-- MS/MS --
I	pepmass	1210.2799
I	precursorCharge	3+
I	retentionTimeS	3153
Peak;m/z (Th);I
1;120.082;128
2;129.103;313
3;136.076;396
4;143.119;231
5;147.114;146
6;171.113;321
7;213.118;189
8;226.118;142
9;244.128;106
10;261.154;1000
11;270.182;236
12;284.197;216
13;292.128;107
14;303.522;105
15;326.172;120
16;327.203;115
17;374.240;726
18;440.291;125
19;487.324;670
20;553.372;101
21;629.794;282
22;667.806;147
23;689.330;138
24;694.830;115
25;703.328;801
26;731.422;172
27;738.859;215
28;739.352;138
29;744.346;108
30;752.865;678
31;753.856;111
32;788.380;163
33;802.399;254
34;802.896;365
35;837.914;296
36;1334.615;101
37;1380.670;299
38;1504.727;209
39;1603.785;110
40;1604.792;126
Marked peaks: {"y1 +K": 147.114, "y2 +N": 261.154, "y3 +I": 374.240, "y4 +I": 487.324, "y12": 1380.670, "b2 +AV": 171.113, "b12 2+": 629.794, "b13 2+ +F": 703.328, "b14 +V": 1504.727, "b14 2+": 752.865, "b15 +V": 1603.785, "b15 2+": 802.399, "b16 2+ +A": 837.914, "y1-H2O": 129.103, "y2-NH3": 244.128, "b14-NH3 2+": 744.346, "a2": 143.119, "int. PAG": 226.118, "int. VVA": 270.182, "int. AVL": 284.197, "int. YQ": 292.128, "imm F": 120.082, "imm Y": 136.076, "b15 2+ M+1": 802.896, "b15 M+1": 1604.792}
Leading candidate: AVGYEDRPAGQNFVVAVLAYQGYNMEDAIIINK
Assignment confidence: 90%
Mods: none; Calculated monoisotopic mass: 3627.8032 Da; Error: +4.0 ppm; Backbone bonds with an ion: 11 of 32; Protein: DNA-directed RNA polymerase subunit beta (PF1564, Q8U0M3); Position in protein: 707-739; Precursor neutral mass: 3627.818 Da

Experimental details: The sample was prepared from Pyrococcus furiosus. Recorded for this sample: material: His-tag affinity eluate from cell lysate; genotype: His-tagged rpoD (RNA polymerase subunit D); treatment: pulldown bait: His-tagged RNA polymerase; time: 12 hours growth; medium: half-strength SME with yeast extract, peptone, pyruvate; setting: 95 °C, anaerobic. Peptides were produced with trypsin as the protease. Spectrometer: Q Exactive HF.